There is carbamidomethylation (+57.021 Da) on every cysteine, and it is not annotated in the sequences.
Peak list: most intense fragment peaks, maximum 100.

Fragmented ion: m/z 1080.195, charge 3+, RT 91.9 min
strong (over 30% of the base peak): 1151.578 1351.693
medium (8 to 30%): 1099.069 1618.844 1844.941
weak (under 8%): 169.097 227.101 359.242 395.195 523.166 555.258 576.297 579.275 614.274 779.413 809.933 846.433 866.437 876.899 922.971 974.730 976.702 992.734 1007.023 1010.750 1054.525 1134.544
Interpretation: GEEPAASVEATPSPAPEPAVSLPSTSPAHDALR
Est. probability: 0.90
Other contenders: none
Chemical formula: C139H220N38O51
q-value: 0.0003
Protein match: Mitochondrial inner membrane translocase (CHLRE_10g434250v5, A0A2K3DA29)
Neutral mass: 3237.563 Da
What each peak is: 359.24 y3; 779.41 y7; 866.44 y8; 1054.53 y10; 1151.58 y11; 576.30 y11^2; 1351.69 y13; 1618.84 y16; 809.93 y16^2; 1844.94 y18; 922.97 y18^2; 1007.02 y20^2; 1099.07 y22^2; 1134.54 y11-NH3; 169.10 internal-PA; 227.10 internal-EP; 395.20 internal-PAPE; 579.28 internal-PSPAPE

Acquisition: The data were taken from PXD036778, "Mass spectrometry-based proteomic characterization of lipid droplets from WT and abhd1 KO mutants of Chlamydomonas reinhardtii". The sample comes from Chlamydomonas reinhardtii. Conditions of this sample: material: isolated lipid droplets; treatment: nitrogen starvation; genotype: abhd1-1 knockout. Cleavage enzyme: trypsin. Acquisition instrument: Q Exactive HF.